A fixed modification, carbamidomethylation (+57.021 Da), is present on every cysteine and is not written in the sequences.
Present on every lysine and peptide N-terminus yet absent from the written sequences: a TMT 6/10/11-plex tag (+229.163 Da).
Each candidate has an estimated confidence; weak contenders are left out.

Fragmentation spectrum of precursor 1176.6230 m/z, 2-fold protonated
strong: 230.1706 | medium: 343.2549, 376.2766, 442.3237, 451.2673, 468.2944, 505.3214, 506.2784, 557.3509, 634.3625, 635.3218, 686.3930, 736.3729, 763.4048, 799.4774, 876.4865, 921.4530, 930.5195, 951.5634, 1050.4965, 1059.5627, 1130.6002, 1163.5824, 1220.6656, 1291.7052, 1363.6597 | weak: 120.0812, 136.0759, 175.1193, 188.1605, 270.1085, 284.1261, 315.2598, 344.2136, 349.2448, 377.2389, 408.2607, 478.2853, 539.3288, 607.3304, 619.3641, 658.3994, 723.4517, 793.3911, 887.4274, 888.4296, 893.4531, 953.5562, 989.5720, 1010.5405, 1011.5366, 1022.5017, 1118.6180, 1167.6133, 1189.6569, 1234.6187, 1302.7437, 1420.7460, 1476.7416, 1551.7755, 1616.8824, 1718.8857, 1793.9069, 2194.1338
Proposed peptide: FEETGQELAELLEEEK [99%]
Mods: only the fixed ones | Elemental formula: C98[13C]8H168N20[15N]2O37 | Calculated mass: 2351.2150 Da | Mass error: +7.0 ppm | Cleavages seen: 15 of 15 | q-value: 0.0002 | Order not fixed by the main ion series: none
Ion assignments: {"230.17": "cleaved tag", "376.28": "y1", "1050.50": "b7", "635.32": "b3", "1163.58": "b8", "506.28": "b2", "634.36": "y3", "1363.66": "b10", "763.40": "y4", "505.32": "y2", "921.45": "b6", "876.49": "y5", "736.37": "b4", "989.57": "y6", "1189.66": "y8", "377.24": "b1", "1234.62": "b9", "1167.61": "prec-H2O++", "1118.62": "y7", "1476.74": "b11", "793.39": "b5", "1022.50": "a7", "1302.74": "y9", "120.08": "imm. F", "1718.89": "b13", "607.33": "a3", "478.29": "a2", "349.24": "a1", "893.45": "a6"}

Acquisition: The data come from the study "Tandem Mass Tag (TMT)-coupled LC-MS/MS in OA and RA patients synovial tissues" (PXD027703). In terms of species, the sample is from Homo sapiens. The sample: run type: fraction series; material: synovial tissue; mixed groups: rheumatoid arthritis pools and osteoarthritis pools; extract: high pH reversed-phase peptide fraction. The digest was prepared with trypsin. Fragmentation was carried out by HCD, with Q Exactive as the instrument.